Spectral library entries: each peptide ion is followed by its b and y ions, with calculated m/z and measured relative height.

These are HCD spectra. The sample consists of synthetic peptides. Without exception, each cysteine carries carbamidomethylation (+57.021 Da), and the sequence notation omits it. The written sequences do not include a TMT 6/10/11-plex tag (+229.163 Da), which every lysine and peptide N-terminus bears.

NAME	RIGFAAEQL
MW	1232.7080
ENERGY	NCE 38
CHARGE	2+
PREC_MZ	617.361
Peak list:
[132.102] 15 [y1]
[260.160] 11 [y2]
[352.226] 6 [b4^2]
[386.271] 10 [b1]
[387.745] 23 [b5^2]
[423.263] 23 [b6^2]
[487.785] 100 [b7^2]
[551.814] 61 [b8^2]
[556.377] 4 [b3]
[703.445] 9 [b4]
[774.482] 14 [b5]
[845.519] 17 [b6]
[974.562] 37 [b7]

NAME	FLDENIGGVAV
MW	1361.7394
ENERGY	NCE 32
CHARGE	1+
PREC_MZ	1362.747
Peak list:
[377.239] 27 [b1]
[490.323] 21 [b2]
[605.350] 80 [b3]
[734.392] 35 [b4]
[848.435] 100 [b5]
[961.519] 45 [b6]
[1018.541] 25 [b7]
[1075.562] 44 [b8]
[1174.631] 39 [b9]
[1245.668] 21 [b10]

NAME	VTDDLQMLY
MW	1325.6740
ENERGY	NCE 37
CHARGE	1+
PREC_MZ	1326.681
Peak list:
[329.239] 20 [b1]
[430.286] 7 [b2]
[545.313] 28 [b3]
[660.340] 100 [b4]
[773.424] 23 [b5]
[901.483] 35 [b6]
[1032.523] 6 [b7]
[1145.607] 1 [b8]

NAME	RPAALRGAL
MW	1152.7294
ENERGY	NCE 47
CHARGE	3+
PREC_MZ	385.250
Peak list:
[132.102] 100 [y1]
[193.639] 42 [b1^2]
[203.139] 16 [y2]
[242.166] 4 [b2^2]
[260.160] 4 [y3]
[277.684] 40 [b3^2]
[313.203] 92 [b4^2]
[369.745] 45 [b5^2]
[384.740] 4 [y8^2]
[386.271] 28 [b1]
[416.262] 92 [y4]
[483.324] 3 [b2]
[529.346] 29 [y5]
[554.361] 18 [b3]
[600.383] 39 [y6]
[625.398] 26 [b4]
[671.420] 26 [y7]
[738.482] 14 [b5]
[768.473] 28 [y8]

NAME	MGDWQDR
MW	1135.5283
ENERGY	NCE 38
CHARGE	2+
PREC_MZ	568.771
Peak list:
[175.119] 86 [y1]
[290.146] 5 [y2]
[361.211] 13 [b1]
[418.232] 6 [b2]
[533.259] 100 [b3]
[604.284] 71 [y4]
[719.338] 15 [b4]
[776.332] 10 [y6]
[847.397] 7 [b5]
[962.424] 19 [b6]

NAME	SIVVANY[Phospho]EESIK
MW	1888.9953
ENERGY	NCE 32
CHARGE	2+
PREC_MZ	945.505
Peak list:
[317.202] 40 [b1]
[376.276] 94 [y1]
[430.286] 75 [b2]
[489.360] 19 [y2]
[529.355] 100 [b3]
[576.392] 35 [y3]
[628.423] 80 [b4]
[699.460] 36 [b5]
[705.434] 14 [y4]
[813.503] 15 [b6]
[834.477] 10 [y5]
[1056.533] 7 [b7]
[1077.507] 10 [y6]
[1185.575] 7 [b8]
[1191.550] 22 [y7]
[1262.587] 50 [y8]
[1314.618] 11 [b9]
[1361.655] 34 [y9]
[1401.650] 3 [b10]
[1460.724] 19 [y10]
[1514.734] 8 [b11]
[1573.808] 6 [y11]

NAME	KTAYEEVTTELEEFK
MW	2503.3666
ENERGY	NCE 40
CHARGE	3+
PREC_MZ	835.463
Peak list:
[294.218] 2 [b1^2]
[344.742] 6 [b2^2]
[376.276] 30 [y1]
[380.260] 14 [b3^2]
[461.792] 15 [b4^2]
[523.344] 32 [y2]
[526.313] 48 [b5^2]
[587.428] 8 [b1]
[590.834] 100 [b6^2]
[640.369] 31 [b7^2]
[652.387] 25 [y3]
[688.476] 4 [b2]
[690.892] 13 [b8^2]
[741.416] 3 [b9^2]
[759.513] 6 [b3]
[781.429] 27 [y4]
[805.938] 4 [b10^2]
[894.513] 19 [y5]
[922.576] 6 [b4]
[1023.556] 12 [y6]
[1051.619] 11 [b5]
[1124.604] 9 [y7]
[1180.661] 18 [b6]
[1225.651] 7 [y8]
[1279.730] 4 [b7]
[1324.720] 1 [y9]
[1380.777] 1 [b8]

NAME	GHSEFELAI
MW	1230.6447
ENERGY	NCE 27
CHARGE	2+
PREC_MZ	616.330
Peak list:
[132.102] 2 [y1]
[203.139] 7 [y2]
[316.223] 2 [y3]
[320.666] 3 [b4^2]
[394.200] 8 [b5^2]
[424.251] 2 [b2]
[458.722] 100 [b6^2]
[511.283] 1 [b3]
[515.264] 78 [b7^2]
[550.782] 35 [b8^2]
[640.325] 5 [b4]
[787.394] 3 [b5]
[916.436] 13 [b6]
[1029.520] 4 [b7]
[1100.557] 2 [b8]

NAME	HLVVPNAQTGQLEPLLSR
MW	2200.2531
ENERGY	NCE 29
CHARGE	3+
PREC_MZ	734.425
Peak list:
[175.119] 9 [y1]
[240.660] 2 [b2^2]
[262.151] 7 [y2]
[290.194] 4 [b3^2]
[293.190] 1 [y5^2]
[339.729] 4 [b4^2]
[367.229] 9 [b1]
[375.235] 3 [y3]
[445.276] 7 [b6^2]
[480.313] 19 [b2]
[480.795] 9 [b7^2]
[544.824] 4 [b8^2]
[557.317] 1 [y10^2]
[579.382] 46 [b3]
[585.372] 41 [y5]
[595.348] 4 [b9^2]
[623.859] 3 [b10^2]
[678.450] 100 [b4]
[714.414] 24 [y6]
[744.430] 2 [b12^2]
[762.412] 2 [y14^2]
[827.499] 22 [y7]
[889.546] 6 [b6]
[955.557] 7 [y8]
[960.583] 11 [b7]
[1012.579] 35 [y9]
[1088.641] 4 [b8]
[1113.626] 32 [y10]
[1189.689] 2 [b9]
[1241.685] 8 [y11]
[1246.711] 2 [b10]
[1312.722] 7 [y12]
[1426.765] 2 [y13]
[1523.818] 3 [y14]

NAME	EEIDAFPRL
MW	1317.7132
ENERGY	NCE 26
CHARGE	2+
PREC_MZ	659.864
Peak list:
[359.213] 4 [b1]
[385.256] 6 [y3]
[488.255] 7 [b2]
[594.317] 14 [b8^2]
[601.339] 3 [b3]
[716.366] 100 [b4]
[718.388] 3 [y6]
[787.404] 10 [b5]
[831.472] 7 [y7]
[934.472] 28 [b6]
[960.515] 7 [y8]

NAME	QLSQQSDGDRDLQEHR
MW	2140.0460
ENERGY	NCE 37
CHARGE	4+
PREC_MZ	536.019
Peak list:
[175.119] 37 [y1]
[312.178] 41 [y2]
[358.229] 100 [b1]
[441.220] 7 [y3]
[443.204] 2 [y11^3]
[471.313] 72 [b2]
[477.249] 20 [y7^2]
[534.763] 2 [y8^2]
[558.345] 46 [b3]
[563.273] 72 [y9^2]
[569.279] 7 [y4]
[620.787] 25 [y10^2]
[664.303] 73 [y11^2]
[682.363] 14 [y5]
[686.403] 21 [b4]
[728.332] 32 [y12^2]
[730.352] 3 [b11^2]
[792.362] 4 [y13^2]
[797.390] 8 [y6]

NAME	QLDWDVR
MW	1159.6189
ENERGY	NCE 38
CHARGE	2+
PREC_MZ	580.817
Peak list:
[175.119] 15 [y1]
[274.187] 100 [y2]
[358.229] 12 [b1]
[471.313] 5 [b2]
[575.294] 9 [y4]
[586.340] 23 [b3]
[772.419] 2 [b4]
[803.405] 2 [y6]
[887.446] 30 [b5]

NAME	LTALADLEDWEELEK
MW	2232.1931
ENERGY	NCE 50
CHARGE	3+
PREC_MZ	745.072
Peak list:
[343.254] 55 [b1]
[376.276] 57 [y1]
[444.302] 61 [b2]
[505.318] 40 [y2]
[515.339] 100 [b3]
[618.402] 14 [y3]
[628.423] 58 [b4]
[699.460] 22 [b5]
[747.445] 8 [y4]
[814.487] 89 [b6]
[876.488] 4 [y5]
[927.571] 4 [b7]
[1056.614] 2 [b8]
[1171.641] 6 [b9]